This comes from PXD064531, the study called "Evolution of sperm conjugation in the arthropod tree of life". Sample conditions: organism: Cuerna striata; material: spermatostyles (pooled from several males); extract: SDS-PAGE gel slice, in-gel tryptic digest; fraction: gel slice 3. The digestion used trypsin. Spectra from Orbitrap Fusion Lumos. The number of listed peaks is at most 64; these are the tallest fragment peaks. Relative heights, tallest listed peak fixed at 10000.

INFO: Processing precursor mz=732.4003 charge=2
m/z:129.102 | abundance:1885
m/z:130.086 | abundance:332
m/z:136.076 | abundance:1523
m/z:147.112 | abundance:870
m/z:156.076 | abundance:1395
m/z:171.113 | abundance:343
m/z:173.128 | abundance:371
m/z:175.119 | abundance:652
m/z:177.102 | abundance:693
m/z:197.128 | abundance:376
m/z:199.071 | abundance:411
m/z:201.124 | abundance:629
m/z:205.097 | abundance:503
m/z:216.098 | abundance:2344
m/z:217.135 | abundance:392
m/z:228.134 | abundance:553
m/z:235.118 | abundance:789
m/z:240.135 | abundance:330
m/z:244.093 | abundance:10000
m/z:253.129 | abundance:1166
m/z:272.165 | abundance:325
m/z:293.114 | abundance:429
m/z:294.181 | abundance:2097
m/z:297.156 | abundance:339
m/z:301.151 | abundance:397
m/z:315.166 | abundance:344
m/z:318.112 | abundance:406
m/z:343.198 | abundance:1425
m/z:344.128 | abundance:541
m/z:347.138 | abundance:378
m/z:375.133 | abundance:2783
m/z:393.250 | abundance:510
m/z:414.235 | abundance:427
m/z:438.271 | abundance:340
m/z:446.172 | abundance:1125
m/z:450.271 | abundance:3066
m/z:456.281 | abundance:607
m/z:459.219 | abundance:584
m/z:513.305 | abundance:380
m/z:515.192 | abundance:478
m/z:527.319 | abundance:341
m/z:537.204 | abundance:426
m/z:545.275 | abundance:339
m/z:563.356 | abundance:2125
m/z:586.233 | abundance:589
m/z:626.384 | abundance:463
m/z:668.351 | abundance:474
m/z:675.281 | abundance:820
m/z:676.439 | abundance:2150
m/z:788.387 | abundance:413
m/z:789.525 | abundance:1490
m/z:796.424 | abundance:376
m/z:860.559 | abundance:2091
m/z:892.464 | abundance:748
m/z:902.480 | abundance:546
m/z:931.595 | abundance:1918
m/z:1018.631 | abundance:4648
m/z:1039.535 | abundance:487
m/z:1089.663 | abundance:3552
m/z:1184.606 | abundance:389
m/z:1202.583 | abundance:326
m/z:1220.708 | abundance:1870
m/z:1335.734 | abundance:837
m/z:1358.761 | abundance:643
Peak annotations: 129.10 y1-H2O, 130.09 y1-NH3, 147.11 y1, 171.11 int(LG), 216.10 a2, 244.09 b2, 294.18 y2, 301.15 int(ASAA), 318.11 int(DMA), 343.20 int(SAAI), 347.14 a3, 375.13 b3, 393.25 y3, 446.17 b4, 450.27 y4, 515.19 b5-H2O, 563.36 y5, 586.23 b6-H2O, 675.28 b7, 676.44 y6, 789.53 y7, 860.56 y8, 931.60 y9, 1018.63 y10, 1089.66 y11, 1220.71 y12, 1335.73 y13
Sequences that fit:
1. (+57.02)-ADMASAAILLGVFK [highly likely, 85%]
PTMs: carbamidomethylation on the N-terminus
Calculated monoisotopic mass: 1462.7854 Da
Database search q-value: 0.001